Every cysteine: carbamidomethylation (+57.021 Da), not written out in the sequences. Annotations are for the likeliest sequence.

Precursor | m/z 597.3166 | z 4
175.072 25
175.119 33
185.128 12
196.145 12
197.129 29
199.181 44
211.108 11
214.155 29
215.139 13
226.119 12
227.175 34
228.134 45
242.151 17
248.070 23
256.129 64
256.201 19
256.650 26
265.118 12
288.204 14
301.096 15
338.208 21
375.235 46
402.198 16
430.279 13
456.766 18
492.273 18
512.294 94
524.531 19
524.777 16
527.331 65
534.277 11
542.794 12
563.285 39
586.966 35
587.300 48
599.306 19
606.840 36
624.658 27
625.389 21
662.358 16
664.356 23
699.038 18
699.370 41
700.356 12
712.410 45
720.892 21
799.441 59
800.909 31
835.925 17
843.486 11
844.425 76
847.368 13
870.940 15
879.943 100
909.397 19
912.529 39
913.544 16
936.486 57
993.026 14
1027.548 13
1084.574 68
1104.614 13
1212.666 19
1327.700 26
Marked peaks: {"b2": 175.072, "y1": 175.119, "internal LA": 185.128, "internal LL-CO": 199.181, "internal QL-CO": 214.155, "internal LL": 227.175, "internal VQ": 228.134, "internal QL": 242.151, "internal SC": 248.070, "b3-H2O": 256.129, "y4(2+)": 256.650, "y2": 288.204, "y3": 375.235, "b4": 402.198, "y8(2+)": 456.766, "y4": 512.294, "y14(3+)": 534.277, "y10(2+)": 542.794, "y15(3+)": 563.285, "y16(3+)": 586.966, "y16(3+) iso1": 587.300, "y11(2+)": 606.840, "y17(3+)": 624.658, "y18(3+)": 662.358, "y12(2+)": 664.356, "b20(3+)": 700.356, "y6": 712.410, "y13(2+)": 720.892, "y7": 799.441, "y14(2+)": 800.909, "y15(2+)": 844.425, "y16-H2O(2+)": 870.940, "y16(2+)": 879.943, "y8": 912.529, "y17(2+)": 936.486, "y18(2+)": 993.026, "y9": 1027.548, "y10": 1084.574, "y11": 1212.666, "y12": 1327.700}
Peptide call: SSVQLLASCIDKGDLSSLHSLR - high
Mods: only the fixed ones | Elemental formula: C100H172N30O35S | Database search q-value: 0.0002 | Observed mass: 2385.237 Da | Residues whose order the peaks leave open: V3-Q4, S17-L18

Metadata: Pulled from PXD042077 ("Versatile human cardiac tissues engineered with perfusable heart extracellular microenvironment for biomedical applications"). This sample is of Sus scrofa domesticus origin. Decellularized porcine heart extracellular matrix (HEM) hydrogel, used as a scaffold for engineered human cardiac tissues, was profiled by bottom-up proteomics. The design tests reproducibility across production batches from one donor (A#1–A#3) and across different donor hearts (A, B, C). Recorded for this sample: material: decellularized heart extracellular matrix hydrogel. Proteolysis was carried out with trypsin. Instrument and fragmentation method: Q Exactive HF, HCD.